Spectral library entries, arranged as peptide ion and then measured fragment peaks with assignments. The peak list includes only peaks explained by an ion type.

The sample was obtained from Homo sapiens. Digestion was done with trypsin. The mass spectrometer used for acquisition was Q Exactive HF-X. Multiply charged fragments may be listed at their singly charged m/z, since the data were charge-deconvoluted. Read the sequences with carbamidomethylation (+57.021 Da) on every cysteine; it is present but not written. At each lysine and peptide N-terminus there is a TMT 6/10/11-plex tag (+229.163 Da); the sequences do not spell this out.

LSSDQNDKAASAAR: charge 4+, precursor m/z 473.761
101.07 6 immonium Q
112.09 5 immonium R-NH3
158.09 8 y1-NH3
175.12 27 y1
229.13 6 y2-NH3
230.17 100 whole tag
246.16 3 y2
315.26 6 a1
317.19 3 y3
343.26 17 b1
404.23 21 y4
412.28 6 b2-H2O
430.29 17 b2
489.32 4 a3
499.31 12 b3-H2O
517.32 13 b3
546.30 12 y6
632.35 28 b4
760.41 4 b5
903.56 17 y7
1018.59 13 y8
1132.63 13 y9
Reliability: 0.99

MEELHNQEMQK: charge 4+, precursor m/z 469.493
101.07 12 immonium Q
102.06 31 immonium E
104.05 29 immonium M
110.07 87 immonium H
230.17 86 whole tag
244.16 7 y2-NH3²⁺
252.11 10 HN internal
361.21 12 b1
376.28 100 y1
487.31 49 y2-NH3
490.25 15 b2
504.34 44 y2
619.30 47 b3
635.38 7 y3
704.39 9 a4
732.38 75 b4
841.45 19 a5
869.44 59 b5
983.48 76 b6
1094.52 11 b7-NH3
1223.56 8 b8-NH3
Reliability: 0.99